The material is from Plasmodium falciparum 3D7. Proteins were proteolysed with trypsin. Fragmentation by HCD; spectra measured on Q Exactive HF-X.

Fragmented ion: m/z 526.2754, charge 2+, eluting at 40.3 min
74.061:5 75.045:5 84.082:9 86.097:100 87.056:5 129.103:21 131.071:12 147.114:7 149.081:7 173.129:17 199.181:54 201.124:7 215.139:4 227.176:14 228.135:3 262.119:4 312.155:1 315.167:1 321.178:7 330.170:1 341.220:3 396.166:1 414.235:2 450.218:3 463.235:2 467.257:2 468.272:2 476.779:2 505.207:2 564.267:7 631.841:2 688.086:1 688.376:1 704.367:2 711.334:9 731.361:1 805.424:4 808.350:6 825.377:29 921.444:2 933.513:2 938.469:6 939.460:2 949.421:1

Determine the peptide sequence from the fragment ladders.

Precursor m/z 526.2754, charge 2+, neutral mass 1050.536 Da.

y ladder (C-terminus first), start = water + proton (19.018):
y1 147.114: +128.096 = K
y3 321.178: +174.064 = maybe A + C, or S + S; order not shown
y4 450.218: +129.040 = E
y5 564.267: +114.049 = N
y6 711.334: +147.067 = F
y7 825.377: +114.043 = N
y8 938.469: +113.092 = L/I
From the final y ion to the full peptide (MH+): 113.07 = L/I

b ions: N-terminus first, starting mass one proton (1.007):
b2 227.176: +226.169 = tentatively L/I + L/I
b3 341.220: +114.044 = N

So far the sequence reads LLNFNE<174.064>K, with masses in place of the unread parts. Mass does not tell L from I, so L stands for either.

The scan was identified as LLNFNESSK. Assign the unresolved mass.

- SS: calculated 174.064, observed 174.064
Whole peptide: calculated 1050.535 Da, measured 1050.536.

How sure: very high
Ions assigned:
y1 147.114
y3 321.178
y4 450.218
y5 564.267
y6 711.334
y7 825.377
y8 938.469
b2 227.176
b3 341.220
y1-H2O 129.103
y7-NH3 808.350
y8-NH3 921.444
a2 199.181
int(LN) 228.135
int(NF) 262.119
int(NFNE) 505.207
imm. K-NH3 84.082
imm. L/I 86.097
imm. N 87.056